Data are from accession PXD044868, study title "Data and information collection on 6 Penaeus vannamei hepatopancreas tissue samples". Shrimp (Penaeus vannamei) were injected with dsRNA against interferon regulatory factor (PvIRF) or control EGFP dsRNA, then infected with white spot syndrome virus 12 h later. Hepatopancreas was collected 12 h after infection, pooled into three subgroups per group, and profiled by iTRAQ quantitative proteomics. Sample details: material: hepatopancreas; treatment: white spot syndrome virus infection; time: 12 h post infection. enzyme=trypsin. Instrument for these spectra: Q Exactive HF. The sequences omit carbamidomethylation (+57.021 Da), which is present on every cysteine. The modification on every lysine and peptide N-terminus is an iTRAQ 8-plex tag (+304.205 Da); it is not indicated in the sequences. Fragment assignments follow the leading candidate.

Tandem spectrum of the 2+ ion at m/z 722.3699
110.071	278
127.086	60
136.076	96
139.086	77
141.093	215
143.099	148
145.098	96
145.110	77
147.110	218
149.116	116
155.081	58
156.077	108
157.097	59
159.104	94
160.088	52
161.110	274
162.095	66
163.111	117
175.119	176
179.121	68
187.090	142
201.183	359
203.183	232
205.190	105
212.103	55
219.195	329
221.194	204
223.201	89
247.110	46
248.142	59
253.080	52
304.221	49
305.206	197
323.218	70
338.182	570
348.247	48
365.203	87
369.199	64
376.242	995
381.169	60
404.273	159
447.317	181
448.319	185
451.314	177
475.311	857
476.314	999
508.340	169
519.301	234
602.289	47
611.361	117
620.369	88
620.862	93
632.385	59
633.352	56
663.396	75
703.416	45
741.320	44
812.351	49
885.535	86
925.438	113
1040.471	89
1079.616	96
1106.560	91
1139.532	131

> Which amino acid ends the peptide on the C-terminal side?
Arginine (R).

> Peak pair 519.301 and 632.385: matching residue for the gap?
A residue mass of 113.084, that of leucine or isoleucine (L/I), matches the observed gap of 113.084.

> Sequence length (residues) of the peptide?
11 residues in total.

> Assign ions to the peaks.
175.119 [y1 +R]; 338.182 [y2 +Y]; 741.320 [y7]; 812.351 [y8 +A]; 925.438 [y9 +I]; 1040.471 [y10 +D]; 404.273 [b1 +V]; 519.301 [b2 +D]; 632.385 [b3 +I]; 703.416 [b4 +A]; 1106.560 [b9]; 136.076 [immonium Y]

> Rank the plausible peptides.
VDIAGSGSDYR (confidence 99%)

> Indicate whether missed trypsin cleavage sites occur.
Count: 0.

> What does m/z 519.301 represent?
The signal at m/z 519.301 corresponds to b2, namely the first 2 residues (VD), charge 1+.

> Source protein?
Aminopeptidase NAALADL1 (C7M84_003070, A0A423TP75), residues 492 to 502.

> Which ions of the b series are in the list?
b1, b2, b3, b4 and b9.